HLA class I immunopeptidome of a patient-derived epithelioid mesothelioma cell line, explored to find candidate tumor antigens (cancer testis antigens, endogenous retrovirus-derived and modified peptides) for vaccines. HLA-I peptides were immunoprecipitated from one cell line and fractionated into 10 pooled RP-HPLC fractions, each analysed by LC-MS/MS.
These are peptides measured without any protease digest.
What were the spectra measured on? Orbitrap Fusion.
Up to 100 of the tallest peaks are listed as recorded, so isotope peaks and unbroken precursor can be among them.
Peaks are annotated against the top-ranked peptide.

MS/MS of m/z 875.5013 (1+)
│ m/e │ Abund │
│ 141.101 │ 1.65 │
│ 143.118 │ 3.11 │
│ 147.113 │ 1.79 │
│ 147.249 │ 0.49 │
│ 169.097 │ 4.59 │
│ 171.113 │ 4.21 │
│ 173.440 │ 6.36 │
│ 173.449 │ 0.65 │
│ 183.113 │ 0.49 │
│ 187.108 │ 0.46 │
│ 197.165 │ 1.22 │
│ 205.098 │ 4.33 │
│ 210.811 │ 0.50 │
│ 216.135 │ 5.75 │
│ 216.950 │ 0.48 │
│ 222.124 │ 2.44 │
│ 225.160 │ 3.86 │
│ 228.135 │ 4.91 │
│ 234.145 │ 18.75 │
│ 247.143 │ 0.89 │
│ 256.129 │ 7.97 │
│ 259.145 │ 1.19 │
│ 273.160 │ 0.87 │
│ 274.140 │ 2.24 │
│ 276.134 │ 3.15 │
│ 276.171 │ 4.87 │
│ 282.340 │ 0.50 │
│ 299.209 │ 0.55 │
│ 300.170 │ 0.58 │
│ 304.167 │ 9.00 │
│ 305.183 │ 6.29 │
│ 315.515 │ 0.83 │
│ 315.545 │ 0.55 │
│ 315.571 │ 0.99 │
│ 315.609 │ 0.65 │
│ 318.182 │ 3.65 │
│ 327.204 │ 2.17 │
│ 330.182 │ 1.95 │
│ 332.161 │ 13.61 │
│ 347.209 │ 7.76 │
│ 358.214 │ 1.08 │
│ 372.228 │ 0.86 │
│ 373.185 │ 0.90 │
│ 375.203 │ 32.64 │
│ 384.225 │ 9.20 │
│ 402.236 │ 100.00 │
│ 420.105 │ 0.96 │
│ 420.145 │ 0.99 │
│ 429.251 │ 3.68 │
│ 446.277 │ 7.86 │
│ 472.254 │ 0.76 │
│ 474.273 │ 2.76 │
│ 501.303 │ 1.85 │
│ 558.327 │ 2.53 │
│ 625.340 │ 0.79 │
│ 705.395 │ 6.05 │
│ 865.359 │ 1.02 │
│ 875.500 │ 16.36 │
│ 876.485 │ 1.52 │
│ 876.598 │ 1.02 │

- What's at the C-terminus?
  Lysine (K).

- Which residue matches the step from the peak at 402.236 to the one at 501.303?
  The separation is 99.067, consistent with valine (V) at residue mass 99.068.

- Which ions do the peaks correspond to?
  147.11 is y1, 234.15 is y2, 305.18 is y3, 402.24 is y4, 501.30 is y5, 558.33 is y6, 705.40 is y7, 171.11 is b2, 318.18 is b3, 375.20 is b4, 474.27 is b5, 216.14 is y2-H2O, 384.23 is y4-H2O, 143.12 is a2, 347.21 is a4, 446.28 is a5, 875.50 is prec, 141.10 is internal PA-CO, 169.10 is internal PA, 205.10 is internal FG, 247.14 is internal VF, 256.13 is internal PAS, 304.17 is internal VFG

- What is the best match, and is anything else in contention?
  {"AVFGVPASK": "99%"}

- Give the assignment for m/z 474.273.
  The m/z 474.273 peak is b5, meaning the first 5 residues (AVFGV), charge 1+.

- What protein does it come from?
  AP2-associated protein kinase 1 (AAK1, Q2M2I8), residues 643 to 651.

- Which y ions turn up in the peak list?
  y1, y2, y3, y4, y5, y6 and y7.